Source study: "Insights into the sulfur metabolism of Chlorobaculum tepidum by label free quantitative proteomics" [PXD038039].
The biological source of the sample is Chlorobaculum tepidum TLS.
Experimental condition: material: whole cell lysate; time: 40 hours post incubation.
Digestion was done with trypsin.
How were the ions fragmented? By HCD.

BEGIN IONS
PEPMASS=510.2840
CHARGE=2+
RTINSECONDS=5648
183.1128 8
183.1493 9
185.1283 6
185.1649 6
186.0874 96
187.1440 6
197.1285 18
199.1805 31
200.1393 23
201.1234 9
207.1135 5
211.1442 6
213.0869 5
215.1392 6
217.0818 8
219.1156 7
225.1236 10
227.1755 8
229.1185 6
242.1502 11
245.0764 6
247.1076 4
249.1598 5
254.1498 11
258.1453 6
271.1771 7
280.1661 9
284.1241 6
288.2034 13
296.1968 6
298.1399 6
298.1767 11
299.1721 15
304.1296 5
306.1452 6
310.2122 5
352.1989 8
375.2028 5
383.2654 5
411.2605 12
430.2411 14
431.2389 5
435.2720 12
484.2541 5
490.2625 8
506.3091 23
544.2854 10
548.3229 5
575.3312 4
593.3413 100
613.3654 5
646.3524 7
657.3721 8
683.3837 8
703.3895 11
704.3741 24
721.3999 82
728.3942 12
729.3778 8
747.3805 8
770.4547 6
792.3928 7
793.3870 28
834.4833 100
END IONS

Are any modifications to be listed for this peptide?
No reportable modification.

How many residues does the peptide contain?
The peptide is 9 residues long.

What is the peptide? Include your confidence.
GQLQSAFLR
Certainty: 99%
Other possibilities: -

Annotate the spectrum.
186.0874 b2, 242.1502 int QL, 271.1771 a3, 288.2034 y2, 299.1721 b3, 306.1452 int SAF, 352.1989 y6-18^2, 435.2720 y3, 506.3091 y4, 575.3312 y5-18, 593.3413 y5, 703.3895 y6-18, 704.3741 y6-17, 721.3999 y6, 834.4833 y7

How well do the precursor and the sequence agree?
Using the theoretical m/z of 510.2853, one obtains an error of -2.5 ppm.